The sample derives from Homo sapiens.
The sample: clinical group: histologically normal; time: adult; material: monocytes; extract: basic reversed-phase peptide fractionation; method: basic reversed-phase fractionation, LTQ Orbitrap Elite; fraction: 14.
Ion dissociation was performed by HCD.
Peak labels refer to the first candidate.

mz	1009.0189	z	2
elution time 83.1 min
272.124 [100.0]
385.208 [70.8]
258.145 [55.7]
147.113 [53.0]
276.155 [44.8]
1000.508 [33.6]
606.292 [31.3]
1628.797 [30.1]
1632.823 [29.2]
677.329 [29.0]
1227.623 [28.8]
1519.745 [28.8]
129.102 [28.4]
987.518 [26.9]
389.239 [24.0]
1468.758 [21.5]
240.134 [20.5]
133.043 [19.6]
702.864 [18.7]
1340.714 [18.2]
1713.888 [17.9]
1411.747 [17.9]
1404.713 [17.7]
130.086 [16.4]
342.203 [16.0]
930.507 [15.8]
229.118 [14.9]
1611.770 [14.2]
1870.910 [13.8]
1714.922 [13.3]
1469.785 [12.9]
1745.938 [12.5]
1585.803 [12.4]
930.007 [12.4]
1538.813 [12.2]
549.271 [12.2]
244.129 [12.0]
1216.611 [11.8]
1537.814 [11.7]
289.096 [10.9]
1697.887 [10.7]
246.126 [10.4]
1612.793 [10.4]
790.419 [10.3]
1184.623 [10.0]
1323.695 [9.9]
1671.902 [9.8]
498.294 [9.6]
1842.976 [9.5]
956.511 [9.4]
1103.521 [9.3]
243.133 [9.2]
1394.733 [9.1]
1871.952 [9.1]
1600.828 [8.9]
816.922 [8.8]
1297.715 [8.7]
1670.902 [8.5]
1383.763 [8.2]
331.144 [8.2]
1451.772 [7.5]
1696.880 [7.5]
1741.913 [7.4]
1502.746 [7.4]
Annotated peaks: y_1 +K = 147.11 | y_2 +E = 276.16 | y_3 +I = 389.24 | y_4 +C(+57.02) = 549.27 | y_5 +G = 606.29 | y_6 +A = 677.33 | y_7 +I = 790.42 | y_12 = 1404.71 | y_12²⁺ = 702.86 | y_13 +D = 1519.75 | y_14 +L = 1632.82 | y_14²⁺ = 816.92 | y_16²⁺ +IL = 930.01 | b_2 +(+43.01)-DI = 272.12 | b_3 +L = 385.21 | b_4 +L = 498.29 | b_10 = 1227.62 | b_11 +I = 1340.71 | b_12 +A = 1411.75 | b_13 +G = 1468.76 | b_14 +C(+57.02) = 1628.80 | b_16 +IE = 1870.91 | y_1-H2O = 129.10 | y_1-NH3 = 130.09 | y_2-H2O = 258.15 | b_11-NH3 = 1323.70 | b_12-NH3 = 1394.73 | b_14-NH3 = 1611.77 | a_2 = 244.13 | prec-NH3²⁺ = 1000.51 | LD internal = 229.12 | EI internal = 243.13 | AGC(+57.02) internal = 289.10 | GC(+57.02)I internal = 331.14 | LLD internal = 342.20 | immonium C(cam) = 133.04 | y_16²⁺ M+1 = 930.51
Peptide: (+43.01)-DILLDTIRDEIAGC(+57.02)IEK
How sure: confident
Mods: carbamylation on the N-terminus and carbamidomethylation on C14 | Precursor error: +1.7 ppm | Intensity explained: 75% | From protein: 26S proteasome non-ATPase regulatory subunit 8 (PSMD8, P48556) | Residues: 261-277 | Organism: Homo sapiens | Neutral mass: 2016.023 Da | Order not shown by the fragments: T6-E10